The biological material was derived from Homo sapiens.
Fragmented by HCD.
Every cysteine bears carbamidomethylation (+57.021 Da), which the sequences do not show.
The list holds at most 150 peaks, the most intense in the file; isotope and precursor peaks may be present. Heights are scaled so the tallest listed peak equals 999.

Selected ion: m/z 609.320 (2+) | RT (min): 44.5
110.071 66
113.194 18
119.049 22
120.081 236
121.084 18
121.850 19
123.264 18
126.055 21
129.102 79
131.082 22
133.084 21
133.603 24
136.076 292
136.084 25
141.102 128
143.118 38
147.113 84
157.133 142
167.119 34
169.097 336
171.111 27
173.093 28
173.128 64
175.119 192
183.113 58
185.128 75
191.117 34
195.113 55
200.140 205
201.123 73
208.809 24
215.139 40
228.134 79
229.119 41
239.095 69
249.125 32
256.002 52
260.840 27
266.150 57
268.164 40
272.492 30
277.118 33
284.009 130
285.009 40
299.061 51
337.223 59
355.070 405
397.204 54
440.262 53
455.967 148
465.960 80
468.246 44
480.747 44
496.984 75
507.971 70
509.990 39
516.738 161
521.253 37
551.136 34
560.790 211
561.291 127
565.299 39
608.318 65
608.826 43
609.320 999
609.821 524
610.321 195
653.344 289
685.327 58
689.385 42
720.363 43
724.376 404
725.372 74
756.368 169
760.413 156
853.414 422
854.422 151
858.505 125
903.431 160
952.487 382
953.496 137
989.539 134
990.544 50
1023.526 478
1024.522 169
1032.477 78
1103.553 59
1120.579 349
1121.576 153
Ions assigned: y1 = 175.119; y5 = 653.344; y6 = 724.376; y7 = 853.414; y8 = 952.487; y9 = 1023.526; y10 = 1120.579; y10++ = 560.790; b2 = 195.113; b3 = 266.150; b6 = 565.299; y10-NH3 = 1103.553; a2 = 167.119; prec++ = 609.320; internal-PAV = 268.164; internal-PAVEA = 468.246; Imm-F = 120.081; Imm-F isotope = 121.084; y10++ isotope = 561.291; prec++ isotope = 609.821; prec++ 2nd isotope = 610.321; y7 isotope = 854.422; y8 isotope = 953.496; y9 isotope = 1024.522; y10 isotope = 1121.576
Shortlist:
  PPAVEAPFSFR, probability 0.99
Chemical formula: C58H84N14O15
Matched intensity: 53%
Source protein: Transmembrane protease serine 3 (TMPRSS3, P57727)
Species: Homo sapiens
Observed mass: 1216.625 Da